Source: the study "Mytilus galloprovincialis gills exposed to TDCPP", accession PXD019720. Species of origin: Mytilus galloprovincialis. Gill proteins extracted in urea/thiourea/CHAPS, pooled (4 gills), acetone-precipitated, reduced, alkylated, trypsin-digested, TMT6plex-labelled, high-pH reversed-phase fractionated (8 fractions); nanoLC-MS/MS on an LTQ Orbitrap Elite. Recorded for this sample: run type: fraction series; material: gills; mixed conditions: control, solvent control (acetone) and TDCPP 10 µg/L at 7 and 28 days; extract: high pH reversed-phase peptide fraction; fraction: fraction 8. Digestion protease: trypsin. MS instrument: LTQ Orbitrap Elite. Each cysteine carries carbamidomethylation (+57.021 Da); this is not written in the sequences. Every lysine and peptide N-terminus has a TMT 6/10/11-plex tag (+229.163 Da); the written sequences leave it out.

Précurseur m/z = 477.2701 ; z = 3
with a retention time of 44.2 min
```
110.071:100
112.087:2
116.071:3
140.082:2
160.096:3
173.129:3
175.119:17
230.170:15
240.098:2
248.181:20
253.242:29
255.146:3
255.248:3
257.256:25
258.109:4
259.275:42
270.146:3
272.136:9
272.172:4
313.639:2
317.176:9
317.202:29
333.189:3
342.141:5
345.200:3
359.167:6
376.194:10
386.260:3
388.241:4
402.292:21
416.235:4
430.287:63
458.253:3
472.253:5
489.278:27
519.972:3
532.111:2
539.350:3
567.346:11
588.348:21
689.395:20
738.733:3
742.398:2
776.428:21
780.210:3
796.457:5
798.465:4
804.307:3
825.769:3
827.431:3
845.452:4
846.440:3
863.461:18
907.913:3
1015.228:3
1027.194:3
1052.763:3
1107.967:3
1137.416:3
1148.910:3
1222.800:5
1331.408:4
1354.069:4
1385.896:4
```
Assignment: SLHSSTVISNR - confident, 99%
Modified residues: only the fixed ones
Calculated monoisotopic mass: 1428.7888 Da
Error: -0.2 ppm
Intensity explained: 62%
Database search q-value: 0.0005
Neutral mass: 1428.788 Da
Stretches of unproven order: S9-N10
Ion assignments: {"110.071": "immonium H", "112.087": "immonium R-NH3", "175.119": "y_1", "230.170": "whole tag", "272.136": "y_2-NH3", "317.202": "b_1", "345.200": "y_6^2+", "359.167": "y_3-NH3", "376.194": "y_3", "402.292": "a_2", "430.287": "b_2", "472.253": "y_4-NH3", "489.278": "y_4", "539.350": "a_3", "567.346": "b_3", "588.348": "y_5", "689.395": "y_6", "776.428": "y_7", "845.452": "y_8-H2O", "846.440": "y_8-NH3", "863.461": "y_8"}